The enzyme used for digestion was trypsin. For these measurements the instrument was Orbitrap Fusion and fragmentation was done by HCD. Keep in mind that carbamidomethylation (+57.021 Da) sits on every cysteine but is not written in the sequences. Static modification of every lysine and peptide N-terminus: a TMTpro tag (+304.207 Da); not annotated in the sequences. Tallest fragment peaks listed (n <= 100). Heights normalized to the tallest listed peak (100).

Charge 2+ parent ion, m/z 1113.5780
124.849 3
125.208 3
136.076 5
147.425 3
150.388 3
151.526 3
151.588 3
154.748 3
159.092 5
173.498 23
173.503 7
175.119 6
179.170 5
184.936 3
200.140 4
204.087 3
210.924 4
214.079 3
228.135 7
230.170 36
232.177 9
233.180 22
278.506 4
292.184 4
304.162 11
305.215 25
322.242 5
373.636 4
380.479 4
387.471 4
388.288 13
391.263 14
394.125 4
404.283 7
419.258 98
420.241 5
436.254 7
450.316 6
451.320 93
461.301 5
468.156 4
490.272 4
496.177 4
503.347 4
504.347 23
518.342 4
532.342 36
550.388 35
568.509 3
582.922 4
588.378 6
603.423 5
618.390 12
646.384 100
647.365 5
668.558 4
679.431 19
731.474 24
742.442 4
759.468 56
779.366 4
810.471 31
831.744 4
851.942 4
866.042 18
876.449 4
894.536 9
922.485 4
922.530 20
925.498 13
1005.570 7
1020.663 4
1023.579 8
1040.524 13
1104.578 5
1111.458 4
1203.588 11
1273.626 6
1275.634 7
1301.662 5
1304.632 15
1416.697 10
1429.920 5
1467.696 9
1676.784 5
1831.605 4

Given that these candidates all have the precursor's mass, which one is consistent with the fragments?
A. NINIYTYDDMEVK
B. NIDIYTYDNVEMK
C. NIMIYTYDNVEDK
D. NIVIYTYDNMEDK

Selected: A, NINIYTYDDMEVK.

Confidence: very strong, 99%
Fragment matches: 136.076 [imm Y] | 200.140 [int(IN-CO)] | 228.135 [int(IN)] | 305.215 [tag ion] | 391.263 [a1] | 394.125 [int(YDD)] | 419.258 [b1] | 451.320 [y1] | 504.347 [a2] | 532.342 [b2] | 550.388 [y2] | 618.390 [a3] | 646.384 [b3] | 679.431 [y3] | 731.474 [a4] | 742.442 [b4-NH3] | 759.468 [b4] | 810.471 [y4] | 894.536 [a5] | 922.530 [b5] | 925.498 [y5] | 1005.570 [b6-H2O] | 1023.579 [b6] | 1040.524 [y6] | 1104.578 [p-H2O++] | 1203.588 [y7] | 1301.662 [b8] | 1304.632 [y8] | 1416.697 [b9] | 1467.696 [y9] | 1676.784 [b11]